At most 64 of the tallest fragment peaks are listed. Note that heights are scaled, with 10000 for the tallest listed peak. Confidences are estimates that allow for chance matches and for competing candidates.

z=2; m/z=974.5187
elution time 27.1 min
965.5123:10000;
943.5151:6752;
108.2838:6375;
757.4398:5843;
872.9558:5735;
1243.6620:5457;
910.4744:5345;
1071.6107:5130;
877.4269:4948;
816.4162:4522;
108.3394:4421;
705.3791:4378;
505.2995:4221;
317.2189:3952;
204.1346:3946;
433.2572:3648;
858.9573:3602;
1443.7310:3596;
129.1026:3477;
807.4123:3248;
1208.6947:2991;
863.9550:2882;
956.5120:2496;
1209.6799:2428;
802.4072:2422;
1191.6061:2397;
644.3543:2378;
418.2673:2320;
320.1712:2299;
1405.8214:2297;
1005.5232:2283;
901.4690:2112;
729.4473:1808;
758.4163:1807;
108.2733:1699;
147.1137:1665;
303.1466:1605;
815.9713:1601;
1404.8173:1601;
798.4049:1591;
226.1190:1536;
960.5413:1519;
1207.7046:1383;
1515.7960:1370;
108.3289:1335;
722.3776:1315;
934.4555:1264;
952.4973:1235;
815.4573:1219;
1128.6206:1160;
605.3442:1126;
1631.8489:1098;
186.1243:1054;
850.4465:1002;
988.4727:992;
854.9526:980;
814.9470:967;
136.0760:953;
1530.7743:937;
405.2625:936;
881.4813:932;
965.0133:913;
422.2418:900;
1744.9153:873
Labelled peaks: y1+ (147.1137); y2+ (204.1346); y3+ (317.2189); y4+ (418.2673); y5+ (505.2995); y7+ (705.3791); y9+ (877.4269); y10+ (1005.5232); y11+ (1191.6061); y14+ (1515.7960); y15++ (814.9470); b2+ (320.1712); b3+ (433.2572); b5+ (644.3543); b6+ (757.4398); b7+ (943.5151); b8+ (1071.6107); b10+ (1243.6620); b12+ (1443.7310); b12++ (722.3776); b13+ (1530.7743); b14++ (816.4162); b15+ (1744.9153); b15++ (872.9558); b16++ (901.4690); y1-H2O+ (129.1026); y2-H2O+ (186.1243); b2-NH3+ (303.1466); b14-H2O++ (807.4123); b15-H2O++ (863.9550); a3+ (405.2625); a6+ (729.4473); p-H2O++ (965.5123); imm(Y) (136.0760)
Assignment: YRIPNIWKGDAESTIGK (99%)
Modified residues: none
Calculated mass: 1947.0214 Da
Mass error: +0.7 ppm
Matched intensity: 65%
Bond coverage: 12 of 16
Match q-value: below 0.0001
Species: Methanococcus maripaludis
Neutral mass: 1947.023 Da

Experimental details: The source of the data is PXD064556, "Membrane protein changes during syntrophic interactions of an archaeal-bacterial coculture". Species in the dataset: Nitratidesulfovibrio vulgaris str. Hildenborough and Methanococcus maripaludis S2. Sample conditions: treatment: monoculture; material: whole cells; medium: CCMA medium, anaerobic, 37 °C; time: stationary phase. Protease: trypsin. The spectra come from Orbitrap Exploris 480, and fragmentation was by HCD.